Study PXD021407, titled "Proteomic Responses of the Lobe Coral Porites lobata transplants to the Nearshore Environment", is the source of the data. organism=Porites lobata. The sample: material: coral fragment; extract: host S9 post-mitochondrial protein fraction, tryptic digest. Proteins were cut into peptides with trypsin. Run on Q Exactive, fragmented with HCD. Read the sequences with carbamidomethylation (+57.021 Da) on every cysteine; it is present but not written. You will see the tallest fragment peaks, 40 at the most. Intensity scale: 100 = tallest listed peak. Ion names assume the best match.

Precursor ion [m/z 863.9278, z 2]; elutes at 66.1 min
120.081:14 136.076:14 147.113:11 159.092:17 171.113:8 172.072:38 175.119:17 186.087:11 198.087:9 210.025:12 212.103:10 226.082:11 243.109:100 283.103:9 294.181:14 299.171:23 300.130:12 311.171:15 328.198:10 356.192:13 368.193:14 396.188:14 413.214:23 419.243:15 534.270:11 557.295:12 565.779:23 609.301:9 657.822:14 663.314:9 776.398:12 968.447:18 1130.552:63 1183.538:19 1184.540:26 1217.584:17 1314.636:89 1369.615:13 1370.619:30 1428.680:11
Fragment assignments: 175.119 is y1 | 419.243 is y3 | 534.270 is y4 | 663.314 is y5 | 776.398 is y6 | 1130.552 is y9 | 565.779 is y9++ | 1217.584 is y10 | 609.301 is y10++ | 1314.636 is y11 | 657.822 is y11++ | 1428.680 is y12 | 171.113 is b2 | 299.171 is b3 | 413.214 is b4 | 396.188 is b4-NH3 | 186.087 is int(GQ) | 212.103 is int(NP) | 243.109 is int(QN) | 300.130 is int(GQN)
Proposed peptides:
* LGQNPSPQELEDMIR, 99%
Modified residues: none
Molecular formula: C72H119N21O26S
Calculated monoisotopic mass: 1725.8356 Da
Error: +3.2 ppm
Explained intensity: 61%
Bond coverage: 10 of 14
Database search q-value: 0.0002
Protein: EF-hand domain-containing protein (PLOB_00014171, A0ABN8R418)
Residues: 54-68
Species: Porites lobata
Precursor neutral mass: 1725.841 Da
Residues the ladder does not order: L1-G2, P7-E9, M13-I14